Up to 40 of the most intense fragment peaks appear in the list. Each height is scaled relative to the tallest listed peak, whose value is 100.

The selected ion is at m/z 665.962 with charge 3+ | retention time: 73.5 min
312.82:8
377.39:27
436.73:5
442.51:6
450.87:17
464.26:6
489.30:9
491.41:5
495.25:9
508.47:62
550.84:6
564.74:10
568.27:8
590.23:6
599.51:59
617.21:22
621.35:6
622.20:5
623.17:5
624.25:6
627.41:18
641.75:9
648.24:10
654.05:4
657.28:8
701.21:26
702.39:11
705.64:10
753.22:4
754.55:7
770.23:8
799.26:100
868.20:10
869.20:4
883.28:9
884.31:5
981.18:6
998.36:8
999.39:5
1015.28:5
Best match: (+229.16)-QHEEFDLS(+79.97)PDQWR - 0.99
Monoisotopic mass: 1994.8727 Da
Intensity explained: 58%
Bonds covered: 8 of 12
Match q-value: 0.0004
Protein match: Telomerase-binding protein EST1A (SMG6, Q86US8)
Location: 824-836
Organism: Homo sapiens
Order not shown by the fragments: Q1-H2, P9-D10, Q11-R13
Ions assigned:
312.82:8 [b3^2+]
377.39:27 [b4^2+]
436.73:5 [?]
442.51:6 [?]
450.87:17 [b5^2+]
464.26:6 [?]
489.30:9 [y3]
491.41:5 [y7^2+]
495.25:9 [b2]
508.47:62 [b6^2+]
550.84:6 [?]
564.74:10 [b7^2+]
568.27:8 [?]
590.23:6 [?]
599.51:59 [b8-98^2+]
617.21:22 [?]
621.35:6 [?]
622.20:5 [?]
623.17:5 [?]
624.25:6 [b3]
627.41:18 [?]
641.75:9 [?]
648.24:10 [b8^2+ or b9-98^2+]
654.05:4 [?]
657.28:8 [?]
701.21:26 [y5]
702.39:11 [y5 13C]
705.64:10 [b10-98^2+]
753.22:4 [b4]
754.55:7 [b10^2+]
770.23:8 [y6-98]
799.26:100 [?]
868.20:10 [y6]
869.20:4 [y6 13C]
883.28:9 [b5-17 or y7-98]
884.31:5 [?]
981.18:6 [y7]
998.36:8 [?]
999.39:5 [?]
1015.28:5 [b6]

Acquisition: The sample was obtained from Homo sapiens. Sample details: strain: HEK293T; material: cells; extract: phosphopeptide enrichment (Fe-NTA); fraction: 3. Proteolysis was carried out with trypsin. Recorded with CID fragmentation (instrument: Orbitrap Fusion Lumos). Fragment tolerance: 0.5 m/z.